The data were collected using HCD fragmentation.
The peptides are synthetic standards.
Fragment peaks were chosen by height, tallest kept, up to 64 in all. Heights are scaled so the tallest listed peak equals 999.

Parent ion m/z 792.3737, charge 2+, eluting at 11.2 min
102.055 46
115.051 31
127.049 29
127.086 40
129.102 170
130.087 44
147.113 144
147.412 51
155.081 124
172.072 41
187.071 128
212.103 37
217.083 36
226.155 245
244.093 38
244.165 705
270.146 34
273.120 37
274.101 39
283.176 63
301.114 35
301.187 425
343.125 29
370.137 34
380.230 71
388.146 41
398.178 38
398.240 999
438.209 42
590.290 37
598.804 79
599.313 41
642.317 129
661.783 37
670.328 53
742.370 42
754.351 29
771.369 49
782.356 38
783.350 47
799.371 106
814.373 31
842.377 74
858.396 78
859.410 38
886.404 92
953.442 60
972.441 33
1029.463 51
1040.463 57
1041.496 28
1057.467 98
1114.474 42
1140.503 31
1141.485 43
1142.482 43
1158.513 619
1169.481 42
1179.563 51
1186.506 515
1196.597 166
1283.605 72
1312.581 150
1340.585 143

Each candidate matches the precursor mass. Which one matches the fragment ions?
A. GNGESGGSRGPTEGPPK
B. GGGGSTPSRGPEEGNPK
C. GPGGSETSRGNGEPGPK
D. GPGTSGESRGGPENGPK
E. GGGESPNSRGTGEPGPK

The peptide is GGGESPNSRGTGEPGPK (E).

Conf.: 99%
Identified fragments: 102.06: E immonium, 115.05: b2, 127.09: internal PG-CO, 129.10: y1-H2O, 130.09: y1-NH3, 147.11: y1, 155.08: internal PG, 172.07: b3, 187.07: internal GE, 212.10: internal PN, 217.08: internal ES, 226.16: y2-H2O, 244.09: internal GGE, 244.17: y2, 273.12: a4, 274.10: internal GES, 283.18: y3-H2O, 301.11: b4, 301.19: y3, 370.14: b5-H2O, 380.23: y4-H2O, 388.15: b5, 398.24: y4, 590.29: y12-NH3++, 598.80: y12++, 642.32: y13++, 661.78: b15-H2O++, 742.37: y8, 842.38: b9, 1057.47: b12, 1158.51: a13, 1169.48: b13-NH3, 1179.56: y12-NH3, 1186.51: b13, 1196.60: y12, 1312.58: a15, 1340.59: b15